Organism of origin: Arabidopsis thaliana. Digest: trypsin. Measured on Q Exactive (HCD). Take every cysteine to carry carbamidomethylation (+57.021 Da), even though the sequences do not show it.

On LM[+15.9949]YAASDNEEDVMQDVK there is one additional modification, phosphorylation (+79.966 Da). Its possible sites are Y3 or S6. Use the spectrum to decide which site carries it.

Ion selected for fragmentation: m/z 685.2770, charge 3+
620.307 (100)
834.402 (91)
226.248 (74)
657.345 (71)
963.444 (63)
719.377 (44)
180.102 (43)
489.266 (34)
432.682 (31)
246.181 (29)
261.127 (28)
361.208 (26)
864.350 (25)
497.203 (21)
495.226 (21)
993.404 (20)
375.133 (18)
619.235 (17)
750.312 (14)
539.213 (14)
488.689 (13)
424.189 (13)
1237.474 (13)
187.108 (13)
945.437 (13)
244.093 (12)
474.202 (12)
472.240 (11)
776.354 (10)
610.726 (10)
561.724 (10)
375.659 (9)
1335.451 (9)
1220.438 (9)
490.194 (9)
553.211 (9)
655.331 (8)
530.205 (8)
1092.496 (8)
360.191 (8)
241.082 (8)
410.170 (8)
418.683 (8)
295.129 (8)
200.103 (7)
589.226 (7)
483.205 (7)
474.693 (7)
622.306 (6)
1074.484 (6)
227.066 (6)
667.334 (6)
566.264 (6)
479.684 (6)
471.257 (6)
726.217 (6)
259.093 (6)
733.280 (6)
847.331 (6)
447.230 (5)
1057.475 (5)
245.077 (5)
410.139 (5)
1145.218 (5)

Answer: S6 (LM[+15.9949]YAAS[+79.9663]DNEEDVMQDVK). Ion evidence (b(3) at 424.189, b(4) at 495.226 and b(5) at 566.264) fits S6, not Y3.

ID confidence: 99%
Marked peaks: 620.307 y(5) | 834.402 y(7) | 963.444 y(8) | 719.377 y(6) | 489.266 y(4) | 246.181 y(2) | 261.127 b(2) | 361.208 y(3) | 864.350 b(8)-98 | 495.226 b(4) | 993.404 b(9)-98 | 375.133 internal-MQD | 750.312 b(7)-98 | 424.189 b(3) | 1237.474 b(11)-98 | 945.437 y(8)-18 | 244.093 internal-NE | 474.202 internal-DVMQ | 472.240 y(4)-17 | 1335.451 b(11) | 1092.496 y(9) | 360.191 y(6)^2 | 241.082 internal-EE-18 | 1074.484 y(9)-18 | 227.066 internal-ED-18 | 566.264 b(5) | 471.257 y(4)-18 | 259.093 internal-EE | 245.077 internal-ED